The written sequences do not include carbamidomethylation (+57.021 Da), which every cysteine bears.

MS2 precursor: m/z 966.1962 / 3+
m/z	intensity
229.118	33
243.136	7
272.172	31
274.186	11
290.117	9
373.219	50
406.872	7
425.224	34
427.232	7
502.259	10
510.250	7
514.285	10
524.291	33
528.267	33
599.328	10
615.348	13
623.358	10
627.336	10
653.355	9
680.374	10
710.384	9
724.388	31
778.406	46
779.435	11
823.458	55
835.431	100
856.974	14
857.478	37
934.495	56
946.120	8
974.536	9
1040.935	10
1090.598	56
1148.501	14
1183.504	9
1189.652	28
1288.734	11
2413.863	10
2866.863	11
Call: EVVEAVTILETPPMVVVGVVGYIETPR [99%]
Mods: none
Molecular formula: C132H218N30O40S
Precursor error: +0.0 ppm
Intensity explained: 74%
Backbone bonds with an ion: 14 of 26
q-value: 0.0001
From protein: 60S ribosomal protein L3 (TRIADDRAFT_63703, B3RMI6)
Measured neutral mass: 2895.567 Da
Peaks accounted for:
835.431: y_7
1090.598: y_10
934.495: y_8
823.458: b_8-H2O
373.219: y_3
778.406: y_6
425.224: int. PPMV
524.291: int. PPMVV
229.118: b_2
528.267: b_5
272.172: y_2
1189.652: y_11
856.974: y_16²⁺
615.348: y_5
1288.734: y_12
627.336: b_6
623.358: int. PPMVVV
502.259: y_4
710.384: b_7-H2O
243.136: int. LE
510.250: b_5-H2O

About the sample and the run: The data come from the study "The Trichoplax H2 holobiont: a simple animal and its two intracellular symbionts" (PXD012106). The sample was obtained from Trichoplax sp. H2. Recorded for this sample: material: whole animals. The proteins had been digested by trypsin. Acquisition: HCD on Q Exactive.